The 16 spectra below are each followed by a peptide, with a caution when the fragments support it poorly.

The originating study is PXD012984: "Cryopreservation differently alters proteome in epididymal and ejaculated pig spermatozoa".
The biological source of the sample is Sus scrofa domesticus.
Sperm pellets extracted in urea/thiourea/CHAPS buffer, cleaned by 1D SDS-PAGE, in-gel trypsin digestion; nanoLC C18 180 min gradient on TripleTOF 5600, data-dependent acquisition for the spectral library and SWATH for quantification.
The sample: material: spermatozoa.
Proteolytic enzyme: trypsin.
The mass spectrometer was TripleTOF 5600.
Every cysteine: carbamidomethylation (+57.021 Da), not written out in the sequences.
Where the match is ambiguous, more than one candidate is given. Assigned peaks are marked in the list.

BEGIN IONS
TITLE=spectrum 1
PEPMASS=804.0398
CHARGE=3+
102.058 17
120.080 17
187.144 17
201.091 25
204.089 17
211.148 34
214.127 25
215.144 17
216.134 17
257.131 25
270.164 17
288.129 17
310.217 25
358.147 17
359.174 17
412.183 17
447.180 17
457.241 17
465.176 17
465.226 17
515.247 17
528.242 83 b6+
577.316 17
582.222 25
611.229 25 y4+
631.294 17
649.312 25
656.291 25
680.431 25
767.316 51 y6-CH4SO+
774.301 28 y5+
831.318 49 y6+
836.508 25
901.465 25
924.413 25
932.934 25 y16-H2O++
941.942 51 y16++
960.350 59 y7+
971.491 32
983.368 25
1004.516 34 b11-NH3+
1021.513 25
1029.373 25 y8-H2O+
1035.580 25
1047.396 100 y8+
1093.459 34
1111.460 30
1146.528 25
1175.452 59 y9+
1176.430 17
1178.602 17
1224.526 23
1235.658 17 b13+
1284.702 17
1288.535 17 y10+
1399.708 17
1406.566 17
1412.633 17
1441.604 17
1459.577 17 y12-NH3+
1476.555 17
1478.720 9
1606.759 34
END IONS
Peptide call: AEGQAAPPLVSTLQSEGYM[+15.9949]CER
Probability correct: 90%
Modified residues: oxidation on M19
Precursor mass error: +1.5 ppm
Bond coverage: 8 of 21

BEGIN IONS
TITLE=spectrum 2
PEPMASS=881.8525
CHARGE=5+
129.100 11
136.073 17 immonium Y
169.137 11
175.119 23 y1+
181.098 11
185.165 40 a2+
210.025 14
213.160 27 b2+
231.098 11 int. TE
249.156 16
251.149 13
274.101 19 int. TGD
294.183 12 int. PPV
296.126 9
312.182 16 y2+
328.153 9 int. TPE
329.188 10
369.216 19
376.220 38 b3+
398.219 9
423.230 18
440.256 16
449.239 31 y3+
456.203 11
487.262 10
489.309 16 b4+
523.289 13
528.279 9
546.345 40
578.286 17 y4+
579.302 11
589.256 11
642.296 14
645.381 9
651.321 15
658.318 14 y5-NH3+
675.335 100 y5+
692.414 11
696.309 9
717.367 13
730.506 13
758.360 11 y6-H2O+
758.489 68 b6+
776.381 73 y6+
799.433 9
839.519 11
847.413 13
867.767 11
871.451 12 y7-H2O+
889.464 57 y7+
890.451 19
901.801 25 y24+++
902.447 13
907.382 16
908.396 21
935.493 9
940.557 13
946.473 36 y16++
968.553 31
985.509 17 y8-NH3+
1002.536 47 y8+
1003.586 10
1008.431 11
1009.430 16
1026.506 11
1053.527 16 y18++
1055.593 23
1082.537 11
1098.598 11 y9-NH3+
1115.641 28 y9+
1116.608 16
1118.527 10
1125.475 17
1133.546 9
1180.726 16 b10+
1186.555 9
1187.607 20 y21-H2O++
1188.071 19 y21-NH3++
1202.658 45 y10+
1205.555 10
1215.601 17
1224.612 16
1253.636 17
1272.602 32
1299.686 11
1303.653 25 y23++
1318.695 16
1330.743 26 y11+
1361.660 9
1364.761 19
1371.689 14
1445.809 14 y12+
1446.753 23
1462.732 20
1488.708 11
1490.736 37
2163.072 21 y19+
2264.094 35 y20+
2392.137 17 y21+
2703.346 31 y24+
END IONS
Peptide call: LVYLLRPPVESCSSTPTLQTGDVTTEDDKSLLLTPEHHR
Probability correct: 99%
Modified residues: only the fixed ones
Precursor mass error: -0.2 ppm
Bond coverage: 24 of 38

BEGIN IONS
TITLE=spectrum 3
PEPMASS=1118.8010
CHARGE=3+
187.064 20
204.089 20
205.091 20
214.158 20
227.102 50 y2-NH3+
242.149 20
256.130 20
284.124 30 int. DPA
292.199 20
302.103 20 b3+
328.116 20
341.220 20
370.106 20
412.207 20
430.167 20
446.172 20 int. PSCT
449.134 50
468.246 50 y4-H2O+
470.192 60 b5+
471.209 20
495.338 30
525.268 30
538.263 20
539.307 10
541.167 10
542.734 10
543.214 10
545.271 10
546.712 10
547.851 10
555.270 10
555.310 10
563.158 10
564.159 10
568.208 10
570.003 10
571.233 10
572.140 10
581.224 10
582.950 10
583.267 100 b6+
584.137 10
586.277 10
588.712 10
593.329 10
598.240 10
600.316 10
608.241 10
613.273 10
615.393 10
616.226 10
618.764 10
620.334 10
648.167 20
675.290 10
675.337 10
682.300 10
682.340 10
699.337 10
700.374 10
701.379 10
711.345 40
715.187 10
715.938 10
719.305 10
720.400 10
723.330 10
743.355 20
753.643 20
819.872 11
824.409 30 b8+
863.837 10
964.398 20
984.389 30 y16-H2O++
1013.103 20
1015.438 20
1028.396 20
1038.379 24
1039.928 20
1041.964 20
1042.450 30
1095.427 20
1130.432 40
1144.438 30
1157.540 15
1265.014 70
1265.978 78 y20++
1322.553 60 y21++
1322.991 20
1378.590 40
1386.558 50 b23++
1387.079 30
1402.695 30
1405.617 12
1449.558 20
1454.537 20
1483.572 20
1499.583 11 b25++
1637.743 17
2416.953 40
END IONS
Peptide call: GEDPALQICCQPSCTPRPSCCHCPELQP
Probability correct: 90%
Modified residues: only the fixed ones
Precursor mass error: -0.1 ppm
Bond coverage: 7 of 27

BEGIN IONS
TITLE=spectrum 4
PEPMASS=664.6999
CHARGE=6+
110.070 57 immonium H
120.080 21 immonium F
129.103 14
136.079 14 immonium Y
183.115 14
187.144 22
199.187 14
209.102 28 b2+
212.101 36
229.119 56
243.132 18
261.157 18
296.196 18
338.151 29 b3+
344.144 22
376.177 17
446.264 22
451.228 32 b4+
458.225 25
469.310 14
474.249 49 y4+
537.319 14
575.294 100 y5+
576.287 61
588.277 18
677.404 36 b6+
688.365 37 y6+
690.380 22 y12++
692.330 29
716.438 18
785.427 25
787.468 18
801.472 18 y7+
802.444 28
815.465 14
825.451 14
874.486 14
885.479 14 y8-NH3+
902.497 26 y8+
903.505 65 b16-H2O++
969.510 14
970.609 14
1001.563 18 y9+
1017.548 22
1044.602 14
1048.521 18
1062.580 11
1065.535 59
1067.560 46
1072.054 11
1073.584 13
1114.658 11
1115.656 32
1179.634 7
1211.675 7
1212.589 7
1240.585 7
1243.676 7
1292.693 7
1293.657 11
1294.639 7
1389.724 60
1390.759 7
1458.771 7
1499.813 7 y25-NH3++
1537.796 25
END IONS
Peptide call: AHELILHPGEHIISIYGRYRTFLQHVTLITNQGR
Probability correct: 90%
Modified residues: none
Precursor mass error: +2.9 ppm
Bond coverage: 11 of 33

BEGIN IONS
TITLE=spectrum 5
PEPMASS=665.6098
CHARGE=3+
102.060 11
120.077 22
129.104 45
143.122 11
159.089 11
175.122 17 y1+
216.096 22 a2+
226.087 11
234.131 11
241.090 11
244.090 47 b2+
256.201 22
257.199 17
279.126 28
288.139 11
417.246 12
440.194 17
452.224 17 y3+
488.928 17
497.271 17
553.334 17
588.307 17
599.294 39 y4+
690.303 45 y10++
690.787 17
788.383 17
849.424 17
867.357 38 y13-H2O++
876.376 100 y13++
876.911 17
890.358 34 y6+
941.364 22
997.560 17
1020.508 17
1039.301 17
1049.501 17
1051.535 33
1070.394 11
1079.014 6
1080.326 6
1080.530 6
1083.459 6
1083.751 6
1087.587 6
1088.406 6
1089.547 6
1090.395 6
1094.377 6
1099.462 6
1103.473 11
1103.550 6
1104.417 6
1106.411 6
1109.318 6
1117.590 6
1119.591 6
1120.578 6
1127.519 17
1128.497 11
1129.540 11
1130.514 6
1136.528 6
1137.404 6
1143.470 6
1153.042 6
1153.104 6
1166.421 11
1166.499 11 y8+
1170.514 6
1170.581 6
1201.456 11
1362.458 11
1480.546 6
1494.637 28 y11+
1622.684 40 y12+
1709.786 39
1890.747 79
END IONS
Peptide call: NEEQDGRFEMCFNYR
Probability correct: 99%
Modified residues: only the fixed ones
Precursor mass error: +1.4 ppm
Bond coverage: 9 of 14

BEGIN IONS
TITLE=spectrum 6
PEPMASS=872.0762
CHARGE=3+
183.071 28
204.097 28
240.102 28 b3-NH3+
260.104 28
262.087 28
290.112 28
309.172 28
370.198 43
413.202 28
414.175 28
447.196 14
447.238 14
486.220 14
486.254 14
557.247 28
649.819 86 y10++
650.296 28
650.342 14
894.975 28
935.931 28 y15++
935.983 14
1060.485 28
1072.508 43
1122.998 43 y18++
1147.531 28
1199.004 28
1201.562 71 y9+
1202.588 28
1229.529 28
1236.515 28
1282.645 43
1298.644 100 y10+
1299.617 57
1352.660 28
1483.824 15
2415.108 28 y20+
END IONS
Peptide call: AQGLTCLNSEQNPPLCHNYELR
Probability correct: 60%
Close rivals: none of these (40%)

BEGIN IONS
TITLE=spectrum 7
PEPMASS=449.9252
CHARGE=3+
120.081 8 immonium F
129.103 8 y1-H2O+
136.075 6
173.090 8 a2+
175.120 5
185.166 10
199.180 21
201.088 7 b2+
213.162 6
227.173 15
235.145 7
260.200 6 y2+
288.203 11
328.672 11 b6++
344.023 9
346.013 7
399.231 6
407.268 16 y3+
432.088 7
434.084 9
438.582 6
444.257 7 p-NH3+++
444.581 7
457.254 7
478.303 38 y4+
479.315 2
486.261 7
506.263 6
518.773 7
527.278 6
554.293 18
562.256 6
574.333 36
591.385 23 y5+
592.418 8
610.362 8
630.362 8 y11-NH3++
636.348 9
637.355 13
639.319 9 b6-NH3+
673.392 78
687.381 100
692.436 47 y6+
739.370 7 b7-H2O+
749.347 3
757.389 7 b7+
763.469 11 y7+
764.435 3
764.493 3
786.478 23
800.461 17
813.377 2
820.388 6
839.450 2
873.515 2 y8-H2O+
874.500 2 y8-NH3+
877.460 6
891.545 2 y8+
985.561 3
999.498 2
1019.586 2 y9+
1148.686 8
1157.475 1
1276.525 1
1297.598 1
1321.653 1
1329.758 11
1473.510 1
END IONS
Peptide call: AEKQQATIAFLK
Probability correct: 99%
Modified residues: none
Precursor mass error: -1.5 ppm
Bond coverage: 9 of 11

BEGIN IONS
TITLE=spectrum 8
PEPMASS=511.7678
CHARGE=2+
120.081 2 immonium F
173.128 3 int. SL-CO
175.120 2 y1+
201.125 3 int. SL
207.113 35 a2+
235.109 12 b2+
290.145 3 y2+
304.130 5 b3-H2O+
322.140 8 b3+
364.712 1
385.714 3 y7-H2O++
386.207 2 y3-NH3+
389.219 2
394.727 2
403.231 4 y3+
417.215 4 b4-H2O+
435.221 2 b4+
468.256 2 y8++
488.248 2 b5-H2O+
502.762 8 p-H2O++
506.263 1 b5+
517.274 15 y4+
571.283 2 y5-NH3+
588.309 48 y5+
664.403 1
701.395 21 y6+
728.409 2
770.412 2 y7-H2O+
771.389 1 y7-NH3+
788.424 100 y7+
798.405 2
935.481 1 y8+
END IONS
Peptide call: SFSLANLDR
Probability correct: 99%
Modified residues: none
Precursor mass error: +1.7 ppm
Bond coverage: 8 of 8

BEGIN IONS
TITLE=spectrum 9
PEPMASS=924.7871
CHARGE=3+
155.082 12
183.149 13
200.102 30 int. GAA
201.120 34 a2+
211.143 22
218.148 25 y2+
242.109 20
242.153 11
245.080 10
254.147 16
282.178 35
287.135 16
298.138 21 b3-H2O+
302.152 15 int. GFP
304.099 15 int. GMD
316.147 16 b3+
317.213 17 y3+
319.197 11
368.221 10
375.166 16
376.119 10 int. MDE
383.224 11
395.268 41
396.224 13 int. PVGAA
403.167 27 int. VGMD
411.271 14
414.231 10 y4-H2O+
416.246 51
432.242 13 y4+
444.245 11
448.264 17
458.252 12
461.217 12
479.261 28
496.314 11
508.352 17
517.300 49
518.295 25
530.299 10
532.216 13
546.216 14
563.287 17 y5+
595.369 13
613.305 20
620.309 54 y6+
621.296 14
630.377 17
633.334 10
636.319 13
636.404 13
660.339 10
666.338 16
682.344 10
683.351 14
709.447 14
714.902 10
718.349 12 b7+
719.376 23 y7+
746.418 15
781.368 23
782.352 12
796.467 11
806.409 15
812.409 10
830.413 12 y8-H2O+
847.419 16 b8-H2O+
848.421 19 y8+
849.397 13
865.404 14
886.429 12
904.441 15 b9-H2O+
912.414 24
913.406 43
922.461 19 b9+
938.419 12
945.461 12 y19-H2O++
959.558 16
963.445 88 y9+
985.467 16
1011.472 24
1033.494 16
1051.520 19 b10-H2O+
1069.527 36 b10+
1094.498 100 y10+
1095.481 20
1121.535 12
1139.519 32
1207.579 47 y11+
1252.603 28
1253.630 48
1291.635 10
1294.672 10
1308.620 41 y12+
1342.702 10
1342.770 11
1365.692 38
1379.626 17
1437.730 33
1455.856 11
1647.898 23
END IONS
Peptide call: LDSLTTSFGFPVGAATLMDEVGMDVAK
Probability correct: 99%
Modified residues: none
Precursor mass error: -0.1 ppm
Bond coverage: 15 of 26

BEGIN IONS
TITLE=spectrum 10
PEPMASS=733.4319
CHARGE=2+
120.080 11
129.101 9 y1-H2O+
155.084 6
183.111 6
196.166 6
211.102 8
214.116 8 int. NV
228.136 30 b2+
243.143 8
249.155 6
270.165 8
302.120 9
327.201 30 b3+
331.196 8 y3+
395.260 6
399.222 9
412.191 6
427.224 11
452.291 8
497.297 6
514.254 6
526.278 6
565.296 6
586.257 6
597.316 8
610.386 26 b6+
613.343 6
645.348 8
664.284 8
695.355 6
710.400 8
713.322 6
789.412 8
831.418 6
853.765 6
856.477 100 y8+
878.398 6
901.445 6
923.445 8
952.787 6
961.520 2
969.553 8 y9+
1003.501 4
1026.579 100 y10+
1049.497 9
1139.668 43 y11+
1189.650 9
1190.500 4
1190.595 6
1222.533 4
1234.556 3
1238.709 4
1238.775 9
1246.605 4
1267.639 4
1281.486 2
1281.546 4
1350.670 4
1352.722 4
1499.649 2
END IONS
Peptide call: LNVIGIPSEIVSPK
Probability correct: 90%
Modified residues: none
Precursor mass error: -4.0 ppm
Bond coverage: 6 of 13

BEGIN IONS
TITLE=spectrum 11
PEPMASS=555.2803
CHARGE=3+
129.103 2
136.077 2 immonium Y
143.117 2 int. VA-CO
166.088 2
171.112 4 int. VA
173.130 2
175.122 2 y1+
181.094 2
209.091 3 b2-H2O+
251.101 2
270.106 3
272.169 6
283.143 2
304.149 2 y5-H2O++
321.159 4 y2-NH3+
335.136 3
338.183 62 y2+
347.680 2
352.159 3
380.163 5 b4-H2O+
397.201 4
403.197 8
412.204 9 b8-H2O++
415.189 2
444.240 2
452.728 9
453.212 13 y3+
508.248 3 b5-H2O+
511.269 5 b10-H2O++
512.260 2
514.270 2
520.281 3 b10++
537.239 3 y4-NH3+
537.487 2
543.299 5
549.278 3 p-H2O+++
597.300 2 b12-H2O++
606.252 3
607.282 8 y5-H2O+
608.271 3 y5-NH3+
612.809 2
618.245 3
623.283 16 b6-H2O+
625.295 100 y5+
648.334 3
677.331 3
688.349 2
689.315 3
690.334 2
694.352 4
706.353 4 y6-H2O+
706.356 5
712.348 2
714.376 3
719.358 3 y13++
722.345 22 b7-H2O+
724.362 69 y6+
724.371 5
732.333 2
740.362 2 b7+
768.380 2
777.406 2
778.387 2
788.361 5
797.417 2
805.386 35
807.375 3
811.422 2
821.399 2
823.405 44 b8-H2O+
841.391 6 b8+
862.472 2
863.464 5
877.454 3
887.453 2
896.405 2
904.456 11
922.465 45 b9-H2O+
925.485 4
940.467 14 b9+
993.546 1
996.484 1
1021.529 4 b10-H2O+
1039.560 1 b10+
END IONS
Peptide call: EPGNKDVTVVATDYR
Probability correct: 99%
Modified residues: none
Precursor mass error: -1.3 ppm
Bond coverage: 8 of 14

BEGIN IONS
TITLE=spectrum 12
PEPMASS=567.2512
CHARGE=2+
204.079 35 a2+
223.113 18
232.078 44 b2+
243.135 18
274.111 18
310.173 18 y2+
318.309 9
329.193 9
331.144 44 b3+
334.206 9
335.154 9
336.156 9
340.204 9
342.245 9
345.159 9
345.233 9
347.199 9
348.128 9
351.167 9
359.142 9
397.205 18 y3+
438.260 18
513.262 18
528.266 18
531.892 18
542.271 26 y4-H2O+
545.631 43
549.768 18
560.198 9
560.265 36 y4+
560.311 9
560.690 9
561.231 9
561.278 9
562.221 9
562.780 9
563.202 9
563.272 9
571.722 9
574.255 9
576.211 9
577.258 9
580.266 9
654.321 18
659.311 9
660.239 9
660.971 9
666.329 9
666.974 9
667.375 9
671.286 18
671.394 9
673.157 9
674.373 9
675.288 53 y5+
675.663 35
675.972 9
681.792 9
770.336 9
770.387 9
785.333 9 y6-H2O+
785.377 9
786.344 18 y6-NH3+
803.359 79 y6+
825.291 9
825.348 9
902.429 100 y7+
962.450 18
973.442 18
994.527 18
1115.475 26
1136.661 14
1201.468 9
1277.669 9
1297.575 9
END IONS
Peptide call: CAVQDYSYK
Probability correct: 99%
Modified residues: only the fixed ones
Precursor mass error: +1.7 ppm
Bond coverage: 6 of 8

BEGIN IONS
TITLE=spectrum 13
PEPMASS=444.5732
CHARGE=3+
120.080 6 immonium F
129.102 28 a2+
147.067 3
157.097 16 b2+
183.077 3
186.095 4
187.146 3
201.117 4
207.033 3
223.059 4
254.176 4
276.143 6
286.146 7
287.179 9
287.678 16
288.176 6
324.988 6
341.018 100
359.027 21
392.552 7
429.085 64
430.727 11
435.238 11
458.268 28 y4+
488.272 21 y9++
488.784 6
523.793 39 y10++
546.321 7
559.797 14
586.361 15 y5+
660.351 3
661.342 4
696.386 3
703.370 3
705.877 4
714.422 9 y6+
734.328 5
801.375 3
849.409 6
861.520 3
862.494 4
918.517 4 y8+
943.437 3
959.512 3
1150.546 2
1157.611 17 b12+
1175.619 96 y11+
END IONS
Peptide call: GVEAGGFQKPVSR
Probability correct: 99%
Modified residues: none
Precursor mass error: -1.2 ppm
Bond coverage: 8 of 12

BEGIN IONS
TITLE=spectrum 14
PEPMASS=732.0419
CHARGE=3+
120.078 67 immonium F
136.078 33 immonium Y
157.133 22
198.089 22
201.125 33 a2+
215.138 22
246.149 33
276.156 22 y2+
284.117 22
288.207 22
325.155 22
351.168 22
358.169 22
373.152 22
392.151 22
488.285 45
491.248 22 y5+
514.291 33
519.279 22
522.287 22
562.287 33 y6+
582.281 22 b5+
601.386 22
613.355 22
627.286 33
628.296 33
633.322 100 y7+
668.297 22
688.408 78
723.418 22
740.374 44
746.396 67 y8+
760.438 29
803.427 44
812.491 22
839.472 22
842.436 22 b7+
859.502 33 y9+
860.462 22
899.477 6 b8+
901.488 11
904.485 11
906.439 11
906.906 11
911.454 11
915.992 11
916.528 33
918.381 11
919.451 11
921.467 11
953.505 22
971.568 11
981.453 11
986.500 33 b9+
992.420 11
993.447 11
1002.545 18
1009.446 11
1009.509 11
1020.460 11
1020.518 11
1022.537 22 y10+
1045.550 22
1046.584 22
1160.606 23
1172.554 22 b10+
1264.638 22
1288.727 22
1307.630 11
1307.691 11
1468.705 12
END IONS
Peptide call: LDPQQFLGSWYILAAASGEK
Probability correct: 99%
Modified residues: none
Precursor mass error: -3.1 ppm
Bond coverage: 11 of 19

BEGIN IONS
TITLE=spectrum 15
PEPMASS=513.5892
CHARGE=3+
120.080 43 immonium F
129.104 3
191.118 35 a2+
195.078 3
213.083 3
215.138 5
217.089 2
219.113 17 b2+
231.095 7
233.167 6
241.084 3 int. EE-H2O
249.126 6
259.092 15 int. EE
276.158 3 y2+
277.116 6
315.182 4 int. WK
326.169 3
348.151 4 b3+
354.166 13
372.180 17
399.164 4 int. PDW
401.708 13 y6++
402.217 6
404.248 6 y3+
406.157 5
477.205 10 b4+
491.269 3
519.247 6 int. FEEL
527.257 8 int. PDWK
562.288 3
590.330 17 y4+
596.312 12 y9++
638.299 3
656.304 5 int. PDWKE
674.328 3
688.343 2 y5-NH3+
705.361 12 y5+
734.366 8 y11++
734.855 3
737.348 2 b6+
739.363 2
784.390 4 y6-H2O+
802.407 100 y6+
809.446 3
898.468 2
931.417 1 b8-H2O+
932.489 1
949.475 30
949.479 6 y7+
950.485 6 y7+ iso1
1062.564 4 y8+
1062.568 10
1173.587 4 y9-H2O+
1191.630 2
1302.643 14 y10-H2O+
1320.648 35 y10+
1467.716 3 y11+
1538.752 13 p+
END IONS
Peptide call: AFEELFPDWKEK
Probability correct: 99%
Modified residues: none
Precursor mass error: +0.3 ppm
Bond coverage: 10 of 11

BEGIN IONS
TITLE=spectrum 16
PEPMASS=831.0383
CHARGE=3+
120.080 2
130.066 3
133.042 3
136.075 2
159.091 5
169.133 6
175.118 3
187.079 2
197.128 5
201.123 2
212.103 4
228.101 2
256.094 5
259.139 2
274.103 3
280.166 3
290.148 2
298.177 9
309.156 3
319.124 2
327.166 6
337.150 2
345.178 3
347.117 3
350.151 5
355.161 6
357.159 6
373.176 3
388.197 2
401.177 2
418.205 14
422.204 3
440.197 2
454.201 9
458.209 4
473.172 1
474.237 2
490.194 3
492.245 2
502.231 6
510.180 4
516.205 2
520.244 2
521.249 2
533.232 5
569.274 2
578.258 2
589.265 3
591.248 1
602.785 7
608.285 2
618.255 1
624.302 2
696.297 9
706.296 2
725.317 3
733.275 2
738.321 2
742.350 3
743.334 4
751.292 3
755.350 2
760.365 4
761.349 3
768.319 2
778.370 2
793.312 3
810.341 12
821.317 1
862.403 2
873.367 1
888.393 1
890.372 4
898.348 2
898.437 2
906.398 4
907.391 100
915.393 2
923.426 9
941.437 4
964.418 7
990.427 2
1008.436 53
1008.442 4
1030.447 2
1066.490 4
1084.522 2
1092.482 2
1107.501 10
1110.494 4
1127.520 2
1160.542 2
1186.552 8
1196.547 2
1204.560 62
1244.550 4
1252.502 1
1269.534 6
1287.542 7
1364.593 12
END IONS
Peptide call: none found